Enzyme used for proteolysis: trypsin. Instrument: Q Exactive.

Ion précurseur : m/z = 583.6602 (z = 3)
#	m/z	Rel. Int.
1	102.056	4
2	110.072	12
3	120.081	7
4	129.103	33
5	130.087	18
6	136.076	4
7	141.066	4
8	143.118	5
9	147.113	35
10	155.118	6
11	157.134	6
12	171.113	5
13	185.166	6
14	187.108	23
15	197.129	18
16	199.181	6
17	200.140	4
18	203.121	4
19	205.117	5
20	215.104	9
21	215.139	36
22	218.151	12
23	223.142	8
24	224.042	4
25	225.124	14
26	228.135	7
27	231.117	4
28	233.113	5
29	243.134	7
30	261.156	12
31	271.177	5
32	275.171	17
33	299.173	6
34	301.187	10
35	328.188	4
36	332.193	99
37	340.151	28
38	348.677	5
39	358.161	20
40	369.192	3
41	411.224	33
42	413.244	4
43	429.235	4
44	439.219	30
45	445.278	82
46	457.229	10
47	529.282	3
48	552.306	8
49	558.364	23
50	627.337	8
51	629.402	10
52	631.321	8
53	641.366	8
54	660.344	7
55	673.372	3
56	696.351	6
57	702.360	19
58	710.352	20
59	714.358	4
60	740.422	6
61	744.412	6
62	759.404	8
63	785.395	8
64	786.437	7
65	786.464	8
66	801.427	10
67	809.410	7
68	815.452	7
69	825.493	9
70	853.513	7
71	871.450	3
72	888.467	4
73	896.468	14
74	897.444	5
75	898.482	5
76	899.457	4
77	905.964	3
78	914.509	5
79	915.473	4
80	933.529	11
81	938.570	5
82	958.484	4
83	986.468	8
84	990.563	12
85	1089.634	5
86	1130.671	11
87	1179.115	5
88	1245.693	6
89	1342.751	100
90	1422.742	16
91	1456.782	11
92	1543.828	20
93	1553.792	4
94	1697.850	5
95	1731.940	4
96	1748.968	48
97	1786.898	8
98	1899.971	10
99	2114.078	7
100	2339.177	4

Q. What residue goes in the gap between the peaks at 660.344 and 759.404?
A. They sit 99.060 apart, and that matches valine (V) (residue mass 99.068).

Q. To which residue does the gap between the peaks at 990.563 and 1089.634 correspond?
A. Measured gap 99.071 versus residue mass 99.068: a match to valine (V).

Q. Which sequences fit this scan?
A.
1. RWNGLIIHVLMDGPK: high

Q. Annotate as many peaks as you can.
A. 147.113 is y1, 301.187 is y3, 660.344 is y6, 759.404 is y7, 896.468 is y8, 457.229 is b3, 627.337 is b5, 740.422 is b6, 853.513 is b7, 990.563 is b8, 1089.634 is b9, 129.103 is y1-H2O, 130.087 is y1-NH3, 439.219 is b3-H2O, 429.235 is a3, 1748.968 is precursor, 110.072 is imm(H)